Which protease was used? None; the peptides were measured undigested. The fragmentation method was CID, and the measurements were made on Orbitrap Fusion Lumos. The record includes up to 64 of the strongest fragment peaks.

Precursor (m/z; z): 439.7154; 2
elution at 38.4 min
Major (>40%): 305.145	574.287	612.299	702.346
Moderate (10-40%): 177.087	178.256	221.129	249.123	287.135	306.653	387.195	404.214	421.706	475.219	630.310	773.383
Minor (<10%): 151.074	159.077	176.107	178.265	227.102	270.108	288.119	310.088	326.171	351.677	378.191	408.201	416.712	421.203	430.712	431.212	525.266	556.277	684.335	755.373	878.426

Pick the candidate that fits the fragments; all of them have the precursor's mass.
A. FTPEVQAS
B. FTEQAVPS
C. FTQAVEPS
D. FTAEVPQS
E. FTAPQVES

Answer A: FTPEVQAS.

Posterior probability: 99%
Marked peaks: 159.08 is y2-H2O, 177.09 is y2, 221.13 is a2, 227.10 is internal PE, 249.12 is b2, 287.14 is y3-H2O, 288.12 is y3-NH3, 305.15 is y3, 326.17 is internal PEV, 404.21 is y4, 430.71 is precursor-H2O++, 475.22 is b4, 525.27 is internal PEVQA, 556.28 is b5-H2O, 574.29 is b5, 612.30 is y6-H2O, 630.31 is y6, 684.34 is b6-H2O, 702.35 is b6, 755.37 is b7-H2O, 773.38 is b7, 878.43 is precursor